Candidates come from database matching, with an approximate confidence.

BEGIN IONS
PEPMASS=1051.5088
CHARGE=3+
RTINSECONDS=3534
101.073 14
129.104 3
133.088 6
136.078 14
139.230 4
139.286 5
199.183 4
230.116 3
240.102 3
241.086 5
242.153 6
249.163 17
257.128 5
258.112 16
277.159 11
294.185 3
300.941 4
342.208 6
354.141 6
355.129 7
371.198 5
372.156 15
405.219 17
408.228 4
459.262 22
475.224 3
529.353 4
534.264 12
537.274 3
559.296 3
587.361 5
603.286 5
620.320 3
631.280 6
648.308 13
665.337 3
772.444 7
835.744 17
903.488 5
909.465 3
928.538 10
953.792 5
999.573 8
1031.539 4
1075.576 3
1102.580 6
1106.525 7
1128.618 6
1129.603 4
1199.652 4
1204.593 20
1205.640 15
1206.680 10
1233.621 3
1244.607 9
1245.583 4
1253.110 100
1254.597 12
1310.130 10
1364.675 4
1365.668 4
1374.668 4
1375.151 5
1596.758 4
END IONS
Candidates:
1. YLQENPPVNEQMLTMMMAQMGQKPSQK (prob. 99%)
Mods: none
Formula: C133H218N36O42S5
Calculated mass: 3151.4633 Da
Matched intensity: 69%
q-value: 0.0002
Residues the ladder does not order: Y1-L2, P7-V8, N9-L13, T14-M15, G21-Q22, P24-K27
Interpreted peaks:
ion	m/z
y(22)++	1253.110
y(4)+	459.262
y(21)++	1204.593
b(3)+	405.219
a(2)+	249.163
QE internal	258.112
QEN internal	372.156
Imm-Q	101.073
Imm-Y	136.078
b(5)+	648.308
b(4)+	534.264
b(2)+	277.159
y(23)++	1310.130
y(22)-NH3++	1244.607
y(7)+	772.444
y(19)++	1106.525
LQ internal	242.153
b(5)-NH3+	631.280
y(10)+	1102.580
LQE internal	371.198
y(5)+	587.361
y(8)+	903.488
y(14)+	1596.758
y(24)++	1374.668
y(24)-H2O++	1365.668
y(12)+	1364.675
y(9)+	1031.539
NPPV internal	408.228
PPVNE internal	537.274
y(11)+	1233.621
y(5)++	294.185
QE-H2O internal	240.102
PPVNEQ internal	665.337
y(1)-H2O+	129.104
QE-CO internal	230.116

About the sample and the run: Peptides were generated by digestion with trypsin. Fragmentation by HCD; spectra measured on Q Exactive HF-X.